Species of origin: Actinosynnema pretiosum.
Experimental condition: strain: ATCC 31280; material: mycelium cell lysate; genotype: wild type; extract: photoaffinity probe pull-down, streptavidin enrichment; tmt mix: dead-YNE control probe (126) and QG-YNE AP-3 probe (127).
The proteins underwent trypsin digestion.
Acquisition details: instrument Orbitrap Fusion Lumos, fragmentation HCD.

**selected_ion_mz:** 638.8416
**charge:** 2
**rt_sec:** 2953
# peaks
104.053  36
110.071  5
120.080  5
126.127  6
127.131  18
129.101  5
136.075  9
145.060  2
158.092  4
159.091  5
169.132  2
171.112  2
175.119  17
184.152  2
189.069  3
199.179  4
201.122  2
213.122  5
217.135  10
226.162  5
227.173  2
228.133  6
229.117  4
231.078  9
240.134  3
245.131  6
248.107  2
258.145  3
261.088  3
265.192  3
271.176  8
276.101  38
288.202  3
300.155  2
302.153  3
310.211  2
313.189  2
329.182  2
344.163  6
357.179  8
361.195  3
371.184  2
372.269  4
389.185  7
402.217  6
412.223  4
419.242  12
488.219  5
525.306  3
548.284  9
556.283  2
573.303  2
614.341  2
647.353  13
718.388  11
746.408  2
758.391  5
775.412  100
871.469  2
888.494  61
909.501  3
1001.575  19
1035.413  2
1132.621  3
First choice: SGMLLGAVEMLR
Estimated probability: 99%
Other possibilities: none
Modifications: none | Matched intensity: 74% | Backbone bonds with an ion: 10 of 11 | From protein: Amidohydrolase family protein (KCV87_20860, A0AA45L359) | Protein's organism: Actinosynnema pretiosum | Order not fixed by the main ion series: S1-G2
Peak annotations: 175.119 (y1); 288.202 (y2); 419.242 (y3); 548.284 (y4); 647.353 (y5); 718.388 (y6); 775.412 (y7); 888.494 (y8); 1001.575 (y9); 1132.621 (y10); 145.060 (b2); 276.101 (b3); 389.185 (b4); 158.092 (y1-NH3); 271.176 (y2-NH3); 402.217 (y3-NH3); 758.391 (y7-NH3); 871.469 (y8-NH3); 248.107 (a3); 171.112 (int. LG); 189.069 (int. GM); 199.179 (int. LL-CO); 201.122 (int. VE-CO); 217.135 (int. ML-CO); 227.173 (int. LL); 228.133 (int. GAV); 229.117 (int. VE); 245.131 (int. ML); 261.088 (int. EM); 300.155 (int. AVE); 302.153 (int. GML); 104.053 (imm. M)